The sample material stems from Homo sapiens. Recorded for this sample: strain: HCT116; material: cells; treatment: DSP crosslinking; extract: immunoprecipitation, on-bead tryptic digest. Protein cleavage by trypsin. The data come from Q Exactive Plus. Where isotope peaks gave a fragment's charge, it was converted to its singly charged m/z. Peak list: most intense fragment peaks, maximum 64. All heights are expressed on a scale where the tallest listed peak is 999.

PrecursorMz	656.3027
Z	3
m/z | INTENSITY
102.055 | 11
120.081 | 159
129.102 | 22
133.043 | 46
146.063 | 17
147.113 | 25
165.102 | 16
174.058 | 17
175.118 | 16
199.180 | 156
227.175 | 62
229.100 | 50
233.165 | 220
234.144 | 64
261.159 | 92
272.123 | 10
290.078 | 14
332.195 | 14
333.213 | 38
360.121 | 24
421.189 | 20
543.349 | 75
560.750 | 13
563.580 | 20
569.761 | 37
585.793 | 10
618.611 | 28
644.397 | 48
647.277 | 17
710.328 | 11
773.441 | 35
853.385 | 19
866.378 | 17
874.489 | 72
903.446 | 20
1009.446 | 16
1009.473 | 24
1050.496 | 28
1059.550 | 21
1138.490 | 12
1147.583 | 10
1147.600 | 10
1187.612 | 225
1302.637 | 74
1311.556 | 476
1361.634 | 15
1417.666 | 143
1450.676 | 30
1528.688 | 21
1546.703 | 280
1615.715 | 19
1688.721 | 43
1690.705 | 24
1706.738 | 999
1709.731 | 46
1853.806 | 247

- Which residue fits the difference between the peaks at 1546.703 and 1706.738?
  The distance between the peaks is 160.035, which fits the residue mass of cysteine (C) with carbamidomethylation, 160.031.

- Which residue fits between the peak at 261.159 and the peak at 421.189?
  Subtraction gives 160.030, which matches the residue mass of cysteine (C) with carbamidomethylation (160.031).

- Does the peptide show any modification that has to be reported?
  Yes; carbamidomethylation on C3, carbamidomethylation on C11 and carbamidomethylation on C14.

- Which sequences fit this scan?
  LFC(cam)EDDQRPVC(cam)LVC(cam)R - confident

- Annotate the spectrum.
  1706.738: y13
1546.703: y12
1853.806: y14
1187.612: y9
233.165: a2
120.081: imm F
1417.666: y11
261.159: b2
1302.637: y10
133.043: imm C(cam)
1688.721: y13-H2O
618.611: y14 3+
1059.550: y8
1528.688: y12-H2O
421.189: b3
903.446: y7
1615.715: b13-NH3
175.118: y1
290.078: internal C(cam)E
102.055: imm E
585.793: y9-NH3 2+